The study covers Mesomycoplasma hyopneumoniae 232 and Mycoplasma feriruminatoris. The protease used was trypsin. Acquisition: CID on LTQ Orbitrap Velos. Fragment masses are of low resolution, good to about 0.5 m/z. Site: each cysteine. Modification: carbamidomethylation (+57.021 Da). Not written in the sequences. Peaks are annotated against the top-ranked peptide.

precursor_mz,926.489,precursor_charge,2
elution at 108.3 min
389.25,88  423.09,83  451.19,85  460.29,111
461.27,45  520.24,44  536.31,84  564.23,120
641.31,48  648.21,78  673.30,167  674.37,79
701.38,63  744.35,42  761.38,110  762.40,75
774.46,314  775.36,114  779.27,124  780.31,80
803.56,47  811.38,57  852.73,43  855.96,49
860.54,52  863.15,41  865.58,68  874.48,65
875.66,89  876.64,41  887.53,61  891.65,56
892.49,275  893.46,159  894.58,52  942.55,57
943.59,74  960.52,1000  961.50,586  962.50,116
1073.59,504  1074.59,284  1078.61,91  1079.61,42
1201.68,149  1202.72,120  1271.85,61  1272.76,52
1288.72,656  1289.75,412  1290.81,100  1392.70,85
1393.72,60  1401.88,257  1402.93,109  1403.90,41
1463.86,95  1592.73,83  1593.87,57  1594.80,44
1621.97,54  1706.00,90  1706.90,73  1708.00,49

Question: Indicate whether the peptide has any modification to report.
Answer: No, none.

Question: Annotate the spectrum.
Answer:
* 389.25 = y3
* 423.09 = a4
* 451.19 = b4
* 460.29 = y4
* 461.27 = y4 13C
* 536.31 = a5
* 564.23 = b5
* 673.30 = y6
* 674.37 = y6 13C
* 701.38 = y12²⁺
* 761.38 = b7-H2O
* 774.46 = y7
* 775.36 = y7 13C
* 779.27 = b7
* 780.31 = b7 13C
* 811.38 = y14²⁺
* 874.48 = b8-H2O
* 892.49 = b8
* 893.46 = b8 13C
* 942.55 = y8-H2O
* 943.59 = y8-NH3
* 960.52 = y8
* 961.50 = y8 13C
* 1073.59 = y9
* 1074.59 = y9 13C
* 1078.61 = b9
* 1079.61 = b9 13C
* 1201.68 = y10
* 1202.72 = y10 13C
* 1288.72 = y11
* 1289.75 = y11 13C
* 1392.70 = b12
* 1393.72 = b12 13C
* 1401.88 = y12
* 1402.93 = y12 13C
* 1463.86 = b13
* 1592.73 = b14
* 1593.87 = b14 13C
* 1621.97 = y14
* 1706.00 = b15
* 1706.90 = b15 13C

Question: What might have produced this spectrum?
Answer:
* MVGYISQIWTNVAEIK, high

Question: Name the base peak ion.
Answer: m/z 960.52: y8, the last 8 residues (WTNVAEIK), charge 1+.